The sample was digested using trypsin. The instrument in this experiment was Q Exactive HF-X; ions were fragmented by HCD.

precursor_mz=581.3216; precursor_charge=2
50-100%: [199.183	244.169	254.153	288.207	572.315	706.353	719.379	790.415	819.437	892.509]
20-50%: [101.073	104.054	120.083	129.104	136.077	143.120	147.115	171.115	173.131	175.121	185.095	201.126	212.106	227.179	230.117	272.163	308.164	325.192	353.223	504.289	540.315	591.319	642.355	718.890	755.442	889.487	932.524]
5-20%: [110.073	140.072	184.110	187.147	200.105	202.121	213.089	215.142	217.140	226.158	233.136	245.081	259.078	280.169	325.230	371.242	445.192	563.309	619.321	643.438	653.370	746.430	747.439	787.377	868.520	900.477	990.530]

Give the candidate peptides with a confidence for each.
QTILSDM(+15.99)LPK (99%)

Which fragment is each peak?
147.115: y(1), 244.169: y(2), 504.289: y(4), 619.321: y(5), 706.353: y(6), 819.437: y(7), 932.524: y(8), 230.117: b(2), 129.104: y(1)-H2O, 226.158: y(2)-H2O, 642.355: y(6)-CH4SO, 755.442: y(7)-CH4SO, 868.520: y(8)-CH4SO, 212.106: b(2)-H2O, 213.089: b(2)-NH3, 325.192: b(3)-H2O, 787.377: b(7)-H2O, 101.073: a(1), 202.121: a(2), 572.315: precursor-H2O++, 104.054: imm M

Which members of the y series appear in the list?
y1, y2, y4, y5, y6, y7 and y8.

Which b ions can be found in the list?
b2.

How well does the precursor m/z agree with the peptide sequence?
Against the calculated m/z of 581.3128, the error is +15.1 ppm.

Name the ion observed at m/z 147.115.
The peak at m/z 147.115 is assigned to y(1), which represents the last residue (K), charge 1+.